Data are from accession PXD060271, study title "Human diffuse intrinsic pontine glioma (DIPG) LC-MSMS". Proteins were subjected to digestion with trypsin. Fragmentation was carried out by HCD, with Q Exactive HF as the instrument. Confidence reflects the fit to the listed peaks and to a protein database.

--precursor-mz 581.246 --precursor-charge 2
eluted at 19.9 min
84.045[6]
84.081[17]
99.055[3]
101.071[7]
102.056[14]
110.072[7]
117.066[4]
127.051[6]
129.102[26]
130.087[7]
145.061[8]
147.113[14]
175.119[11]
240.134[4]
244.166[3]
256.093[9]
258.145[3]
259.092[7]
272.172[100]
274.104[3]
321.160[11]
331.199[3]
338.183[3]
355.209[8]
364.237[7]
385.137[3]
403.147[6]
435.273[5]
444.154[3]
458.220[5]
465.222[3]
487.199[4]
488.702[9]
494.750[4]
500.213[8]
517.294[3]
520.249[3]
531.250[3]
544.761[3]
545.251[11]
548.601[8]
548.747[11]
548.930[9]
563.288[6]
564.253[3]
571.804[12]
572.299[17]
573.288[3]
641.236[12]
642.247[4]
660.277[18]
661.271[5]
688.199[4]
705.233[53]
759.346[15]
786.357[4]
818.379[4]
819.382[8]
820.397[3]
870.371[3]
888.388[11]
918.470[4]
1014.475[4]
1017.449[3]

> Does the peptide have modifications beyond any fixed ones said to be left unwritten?
Yes, the peptide is modified: propionamide on C9.

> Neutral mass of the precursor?
1160.477 Da; that is (m/z − 1.00728) times 2.

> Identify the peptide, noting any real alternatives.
{"GSEEVDSHC(pam)K": "90%"}

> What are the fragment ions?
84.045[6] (imm E-H2O)
84.081[17] (imm K-NH3)
99.055[3] (none)
101.071[7] (none)
102.056[14] (imm E)
110.072[7] (imm H)
117.066[4] (a2)
127.051[6] (b2-H2O)
129.102[26] (y1-H2O)
130.087[7] (y1-NH3)
145.061[8] (b2)
147.113[14] (y1)
175.119[11] (none)
240.134[4] (none)
244.166[3] (none)
256.093[9] (b3-H2O)
258.145[3] (none)
259.092[7] (none)
272.172[100] (none)
274.104[3] (b3)
321.160[11] (y2)
331.199[3] (none)
338.183[3] (none)
355.209[8] (none)
364.237[7] (none)
385.137[3] (b4-H2O)
403.147[6] (b4)
435.273[5] (none)
444.154[3] (none)
458.220[5] (y3)
465.222[3] (none)
487.199[4] (none)
488.702[9] (none)
494.750[4] (none)
500.213[8] (y8-H2O++)
517.294[3] (none)
520.249[3] (none)
531.250[3] (none)
544.761[3] (none)
545.251[11] (y4)
548.601[8] (none)
548.747[11] (none)
548.930[9] (none)
563.288[6] (none)
564.253[3] (none)
571.804[12] (none)
572.299[17] (none)
573.288[3] (none)
641.236[12] (none)
642.247[4] (none)
660.277[18] (y5)
661.271[5] (none)
688.199[4] (none)
705.233[53] (none)
759.346[15] (y6)
786.357[4] (none)
818.379[4] (none)
819.382[8] (none)
820.397[3] (none)
870.371[3] (y7-H2O)
888.388[11] (y7)
918.470[4] (none)
1014.475[4] (none)
1017.449[3] (none)